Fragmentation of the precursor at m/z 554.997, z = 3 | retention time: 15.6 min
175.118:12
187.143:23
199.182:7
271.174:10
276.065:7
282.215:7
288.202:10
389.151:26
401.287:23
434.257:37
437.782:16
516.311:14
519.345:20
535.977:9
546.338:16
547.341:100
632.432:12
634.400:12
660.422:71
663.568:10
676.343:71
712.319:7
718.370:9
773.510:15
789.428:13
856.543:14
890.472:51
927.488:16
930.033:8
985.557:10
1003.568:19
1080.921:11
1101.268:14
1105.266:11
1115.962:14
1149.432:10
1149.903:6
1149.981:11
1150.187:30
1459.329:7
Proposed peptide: (tmtpro)-ELILTLC(cam)DLIR (prob. 0.99)
Modifications: a TMTpro tag on the N-terminus and carbamidomethylation on C7 | Share of listed intensity explained: 68% | Cleavages seen: 10 of 10 | Source protein: Enoyl-[acyl-carrier-protein] reductase, mitochondrial (MECR, Q9BV79) | Measured neutral mass: 1661.969 Da
What each peak is: 175.118 y(1); 288.202 y(2); 401.287 y(3); 516.311 y(4); 676.343 y(5); 789.428 y(6); 890.472 y(7); 1003.568 y(8); 434.257 b(1); 547.341 b(2); 660.422 b(3); 773.510 b(4); 271.174 y(2)-17; 985.557 y(8)-18; 856.543 b(5)-18; 519.345 a(2); 632.432 a(3); 276.065 int. C(cam)D; 389.151 int. LC(cam)D

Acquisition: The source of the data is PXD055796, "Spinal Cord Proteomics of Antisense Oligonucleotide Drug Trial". The sample was obtained from Homo sapiens. Digestion enzyme: trypsin. For these measurements the instrument was Orbitrap Astral and fragmentation was done by HCD.